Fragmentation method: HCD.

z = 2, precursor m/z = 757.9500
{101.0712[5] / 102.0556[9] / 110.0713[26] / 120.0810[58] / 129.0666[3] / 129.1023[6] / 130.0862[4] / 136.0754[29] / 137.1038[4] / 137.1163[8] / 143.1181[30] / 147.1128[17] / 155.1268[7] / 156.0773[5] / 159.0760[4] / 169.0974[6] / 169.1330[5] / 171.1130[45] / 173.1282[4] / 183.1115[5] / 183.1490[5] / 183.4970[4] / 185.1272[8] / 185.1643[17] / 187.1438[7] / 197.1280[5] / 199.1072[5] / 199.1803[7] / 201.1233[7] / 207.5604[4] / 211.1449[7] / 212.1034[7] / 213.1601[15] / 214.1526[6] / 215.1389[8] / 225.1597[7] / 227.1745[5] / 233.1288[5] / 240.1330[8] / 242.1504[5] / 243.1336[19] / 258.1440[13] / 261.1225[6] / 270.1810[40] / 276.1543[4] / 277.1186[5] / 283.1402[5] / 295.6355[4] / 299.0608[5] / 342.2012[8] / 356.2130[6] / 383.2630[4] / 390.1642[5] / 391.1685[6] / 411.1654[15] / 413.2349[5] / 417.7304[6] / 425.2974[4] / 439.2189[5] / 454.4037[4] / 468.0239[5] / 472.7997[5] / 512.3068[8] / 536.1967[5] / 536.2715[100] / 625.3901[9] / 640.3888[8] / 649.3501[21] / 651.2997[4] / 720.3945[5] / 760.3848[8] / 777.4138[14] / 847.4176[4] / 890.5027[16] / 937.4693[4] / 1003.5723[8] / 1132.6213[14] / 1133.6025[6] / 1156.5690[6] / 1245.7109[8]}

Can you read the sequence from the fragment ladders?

Precursor neutral mass is 1513.885 Da (m/z 757.9500, charge state 2+).

The y ladder begins at 19.018 (water plus a proton) and is read from the C-terminus:
y1 147.1128: +128.0950 = K
y2 276.1543: +129.0415 = E
y3 439.2189: +163.0646 = Y
y4 536.2715: +97.0526 = P
y5 649.3501: +113.0786 = L/I
y6 777.4138: +128.0637 = Q
y7 890.5027: +113.0889 = L/I
y8 1003.5723: +113.0696 = L/I
y9 1132.6213: +129.0490 = E
y10 1245.7109: +113.0896 = L/I
Between the last y ion and the whole peptide (MH+): 269.18 = a gap that may be L/I + R (this step gives no order)

From a start of one proton (1.007), the b ions read from the N-terminal end:
b2 171.1130: +170.1057 = a gap that may be A + V, or G + L/I (this step gives no order)
b3 270.1810: +99.0680 = V
b4 383.2630: +113.0820 = L/I
b5 512.3068: +129.0438 = E
b6 625.3901: +113.0833 = L/I

That gives <170.1057>VLELLQLPYEK; these steps do not settle the rest. L is written for L/I.

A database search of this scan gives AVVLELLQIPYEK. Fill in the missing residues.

170.1057: AV, 170.106 by calculation
Its calculated mass is 1513.876 Da, and the precursor gives 1513.885.

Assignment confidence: firm, 99%
Annotation:
y1+: 147.1128
y2+: 276.1543
y3+: 439.2189
y4+: 536.2715
y5+: 649.3501
y6+: 777.4138
y7+: 890.5027
y8+: 1003.5723
y9+: 1132.6213
y10+: 1245.7109
b2+: 171.1130
b3+: 270.1810
b4+: 383.2630
b5+: 512.3068
b6+: 625.3901
y1-H2O+: 129.1023
y1-NH3+: 130.0862
y2-H2O+: 258.1440
y6-NH3+: 760.3848
a2+: 143.1181
internal IP-CO: 183.1490
internal VL-CO: 185.1643
internal LL-CO: 199.1803
internal IP: 211.1449
internal VL: 213.1601
internal LQ-CO: 214.1526
internal LE-CO: 215.1389
internal LL: 227.1745
internal PY-CO: 233.1288
internal LQ: 242.1504
internal LE: 243.1336
internal PY: 261.1225
internal VLE: 342.2012
internal PYE: 390.1642
Q immonium: 101.0712
E immonium: 102.0556
Y immonium: 136.0754